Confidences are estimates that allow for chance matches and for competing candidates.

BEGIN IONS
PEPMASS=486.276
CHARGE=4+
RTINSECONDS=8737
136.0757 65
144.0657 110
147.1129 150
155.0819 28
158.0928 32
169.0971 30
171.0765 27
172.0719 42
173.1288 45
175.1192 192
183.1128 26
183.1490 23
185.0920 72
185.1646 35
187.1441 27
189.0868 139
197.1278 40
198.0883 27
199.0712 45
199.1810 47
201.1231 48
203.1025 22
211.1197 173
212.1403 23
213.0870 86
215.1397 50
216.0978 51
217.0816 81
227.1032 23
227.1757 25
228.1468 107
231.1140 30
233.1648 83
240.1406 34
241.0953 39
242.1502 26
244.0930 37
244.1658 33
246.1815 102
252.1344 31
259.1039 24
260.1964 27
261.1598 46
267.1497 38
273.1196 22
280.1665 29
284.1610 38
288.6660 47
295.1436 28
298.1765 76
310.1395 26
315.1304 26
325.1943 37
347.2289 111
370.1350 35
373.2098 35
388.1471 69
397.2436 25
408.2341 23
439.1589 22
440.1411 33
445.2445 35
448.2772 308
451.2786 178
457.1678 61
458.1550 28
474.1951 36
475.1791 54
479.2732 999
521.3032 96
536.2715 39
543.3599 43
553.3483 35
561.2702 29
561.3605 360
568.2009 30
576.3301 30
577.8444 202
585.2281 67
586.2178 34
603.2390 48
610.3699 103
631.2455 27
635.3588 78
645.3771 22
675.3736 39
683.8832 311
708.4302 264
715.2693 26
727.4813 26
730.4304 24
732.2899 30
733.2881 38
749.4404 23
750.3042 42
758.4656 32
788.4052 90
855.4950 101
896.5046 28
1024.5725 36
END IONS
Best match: ARPPGPPDLGAFRGPPLAR [near certain, 99%]
Mods: none
Monoisotopic mass: 1941.0697 Da
Intensity explained: 42%
Cleavages seen: 10 of 18
Source protein: ETS domain-containing transcription factor ERF (ERF, P50548)
Protein positions: 206-224
Neutral mass: 1941.075 Da
Residues whose order the peaks leave open: A1-R2, P4-G5, G10-R13, P15-A18
Annotation:
158.0928: y1-17
175.1192: y1
211.1197: b2-17
228.1468: b2
240.1406: b5^2
242.1502: int. LGA
252.1344: int. PPG
288.6660: b6^2
310.1395: int. PPD
325.1943: b3
408.2341: int. RPPG
451.2786: a5
479.2732: b5
521.3032: y10^2
553.3483: y5
561.2702: int. PPGPPD
576.3301: b6
577.8444: y11^2
610.3699: y6
635.3588: y12^2
675.3736: y13-17^2
683.8832: y13^2
749.4404: y7-17
788.4052: b8
896.5046: y8-17
1024.5725: y10-17

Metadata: The sample is from Homo sapiens. Experimental condition: material: cell line; strain: HEYA8. Proteins were digested with trypsin. Fragmentation mode: HCD.